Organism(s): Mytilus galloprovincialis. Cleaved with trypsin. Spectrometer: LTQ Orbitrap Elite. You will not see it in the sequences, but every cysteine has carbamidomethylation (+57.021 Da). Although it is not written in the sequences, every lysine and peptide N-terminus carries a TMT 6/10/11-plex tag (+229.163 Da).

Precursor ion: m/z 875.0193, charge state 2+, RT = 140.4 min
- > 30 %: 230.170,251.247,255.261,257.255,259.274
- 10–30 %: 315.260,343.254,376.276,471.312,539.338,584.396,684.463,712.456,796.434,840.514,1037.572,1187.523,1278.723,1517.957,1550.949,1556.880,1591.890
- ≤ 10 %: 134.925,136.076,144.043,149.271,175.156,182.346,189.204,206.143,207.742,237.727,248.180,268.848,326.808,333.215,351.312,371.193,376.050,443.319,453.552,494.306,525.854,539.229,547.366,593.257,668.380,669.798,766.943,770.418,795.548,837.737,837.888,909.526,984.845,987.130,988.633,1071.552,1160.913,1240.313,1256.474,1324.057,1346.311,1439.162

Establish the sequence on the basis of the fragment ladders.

For the precursor at m/z 875.0193 in charge state 2+, the neutral mass is 1748.024 Da.

y series | from C-terminus | start H2O + H+ (19.018):
y1 376.276: +357.258 = K(+229.16)
y2 539.338: +163.062 = Y
y3 668.380: +129.042 = E
y4 796.434: +128.054 = Q
y5 909.526: +113.092 = L/I
y6 1037.572: +128.046 = Q
y8 1278.723: +241.151 = a gap that may be L/I + Q (this step gives no order)
Interval from the last y ion to the full peptide (MH+): 470.31 = a gap that may be L/I + Q, after taking off the terminal +229.16 (this step gives no order)

The b-ion series, read from the N-terminus, with a start of 1.007 (one proton):
b1 343.254: +342.247 = L/I with the terminal +229.16
b2 471.312: +128.058 = Q
b3 584.396: +113.084 = L/I
b4 712.456: +128.060 = Q
b5 840.514: +128.058 = Q

So the match is IQLQQLQEYK, and its mass works out to 1748.024 Da. The steps do not tell L from I, so the letters chosen there are not shown by the ladders.

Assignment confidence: secure
Matched peaks:
376.276	y1
539.338	y2
668.380	y3
796.434	y4
909.526	y5
1037.572	y6
1278.723	y8
343.254	b1
471.312	b2
584.396	b3
712.456	b4
840.514	b5
315.260	a1
443.319	a2
684.463	a4
136.076	Y immonium
230.170	whole tag